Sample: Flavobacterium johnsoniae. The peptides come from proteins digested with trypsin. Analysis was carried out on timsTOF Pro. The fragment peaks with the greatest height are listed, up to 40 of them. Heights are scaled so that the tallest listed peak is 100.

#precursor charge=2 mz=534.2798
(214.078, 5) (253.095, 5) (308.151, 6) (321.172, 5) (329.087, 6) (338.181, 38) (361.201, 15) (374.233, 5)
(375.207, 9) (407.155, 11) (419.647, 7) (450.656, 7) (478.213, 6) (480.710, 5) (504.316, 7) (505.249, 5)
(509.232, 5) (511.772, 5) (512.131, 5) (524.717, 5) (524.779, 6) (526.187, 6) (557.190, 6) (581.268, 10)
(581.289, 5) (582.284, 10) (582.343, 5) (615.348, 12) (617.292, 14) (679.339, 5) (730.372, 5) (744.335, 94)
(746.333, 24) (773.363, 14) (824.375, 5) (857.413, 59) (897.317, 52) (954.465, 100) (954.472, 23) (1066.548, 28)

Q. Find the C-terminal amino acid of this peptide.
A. Arginine, i.e. R.

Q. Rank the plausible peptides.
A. LPIYQDYR (99%)

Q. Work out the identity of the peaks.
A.
338.181,y_2
581.268,y_4
744.335,y_5
857.413,y_6
954.465,y_7
615.348,b_5
730.372,b_6
407.155,internal YQD
617.292,internal PIYQD

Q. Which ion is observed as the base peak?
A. For m/z 954.465, the assignment is y_7: the last 7 residues (PIYQDYR), charge 1+.

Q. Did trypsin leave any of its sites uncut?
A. No.

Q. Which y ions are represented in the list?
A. y2, y4, y5, y6 and y7.

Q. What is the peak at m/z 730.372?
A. m/z 730.372 corresponds to b_6, i.e. the first 6 residues (LPIYQD), charge 1+.